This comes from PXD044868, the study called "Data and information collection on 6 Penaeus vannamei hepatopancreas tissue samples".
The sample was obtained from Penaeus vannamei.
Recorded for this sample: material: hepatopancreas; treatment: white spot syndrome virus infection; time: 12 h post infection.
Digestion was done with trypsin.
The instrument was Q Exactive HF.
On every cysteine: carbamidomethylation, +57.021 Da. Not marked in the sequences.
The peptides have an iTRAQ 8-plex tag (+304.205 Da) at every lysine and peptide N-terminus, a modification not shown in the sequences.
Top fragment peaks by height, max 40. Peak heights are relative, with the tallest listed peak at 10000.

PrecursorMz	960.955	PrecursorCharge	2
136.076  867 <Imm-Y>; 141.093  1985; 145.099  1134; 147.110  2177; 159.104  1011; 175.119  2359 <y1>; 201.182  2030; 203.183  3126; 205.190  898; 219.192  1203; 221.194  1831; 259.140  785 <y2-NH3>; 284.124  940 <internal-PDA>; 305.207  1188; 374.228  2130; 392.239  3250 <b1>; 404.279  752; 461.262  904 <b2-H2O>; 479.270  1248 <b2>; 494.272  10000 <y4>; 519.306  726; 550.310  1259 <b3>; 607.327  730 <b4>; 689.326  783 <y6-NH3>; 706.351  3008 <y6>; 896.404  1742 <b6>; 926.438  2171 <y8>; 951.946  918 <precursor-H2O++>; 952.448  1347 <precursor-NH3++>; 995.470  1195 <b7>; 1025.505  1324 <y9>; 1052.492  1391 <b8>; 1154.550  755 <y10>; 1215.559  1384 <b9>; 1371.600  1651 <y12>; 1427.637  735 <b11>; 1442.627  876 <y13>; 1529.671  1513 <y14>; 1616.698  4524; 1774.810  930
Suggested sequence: SSAGCEVGYPDAFTR, 99%
Modified residues: only the fixed ones
Formula: C75[13C]7H125N22[15N]O28S
Intensity explained: 63%
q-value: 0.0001
From protein: Chymotrypsin BII (P36178)
Species: Penaeus vannamei
Residues whose order the peaks leave open: P10-D11, A12-T14